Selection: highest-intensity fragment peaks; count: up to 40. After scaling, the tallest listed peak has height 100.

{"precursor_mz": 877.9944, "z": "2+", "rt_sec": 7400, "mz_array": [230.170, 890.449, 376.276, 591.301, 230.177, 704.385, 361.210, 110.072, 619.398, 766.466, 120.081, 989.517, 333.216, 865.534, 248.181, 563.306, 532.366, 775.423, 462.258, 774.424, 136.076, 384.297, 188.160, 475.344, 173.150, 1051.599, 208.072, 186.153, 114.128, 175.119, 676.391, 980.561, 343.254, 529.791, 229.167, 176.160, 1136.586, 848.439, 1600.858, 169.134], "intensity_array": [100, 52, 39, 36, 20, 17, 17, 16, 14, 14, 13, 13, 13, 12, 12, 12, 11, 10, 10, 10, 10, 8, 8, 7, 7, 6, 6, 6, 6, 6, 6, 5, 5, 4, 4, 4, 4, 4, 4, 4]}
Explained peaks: 120.081 Imm-F, 230.170 whole tag, 333.216 a_1, 361.210 b_1, 376.276 y_1, 462.258 b_2, 475.344 y_2, 532.366 y_3, 563.306 a_3, 591.301 b_3, 619.398 y_4, 676.391 a_4, 704.385 b_4, 766.466 y_5, 775.423 b_5, 865.534 y_6, 890.449 b_6, 980.561 y_7, 989.517 b_7, 1051.599 y_8, 1136.586 b_8
Leading candidate: (tmt)-MTELADVFSGVK(tmt)
Confidence: 0.99
Molecular formula: C73[13C]8H133N15[15N]2O23S
Theoretical neutral mass: 1753.9690 Da
Error: +3.0 ppm
Explained intensity: 74%
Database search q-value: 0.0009
Protein match: WASH complex subunit 5 (WASHC5, Q12768)
Position in protein: 450-461
Protein's organism: Homo sapiens
Precursor neutral mass: 1753.974 Da
Order not shown by the fragments: none

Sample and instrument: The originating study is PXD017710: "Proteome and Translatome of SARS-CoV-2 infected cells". Derived from Homo sapiens. Sample details: run type: fraction series; material: cells; fraction: 6. Digestion: trypsin. Mass spectrometer: Q Exactive HF. Fragmentation method: HCD.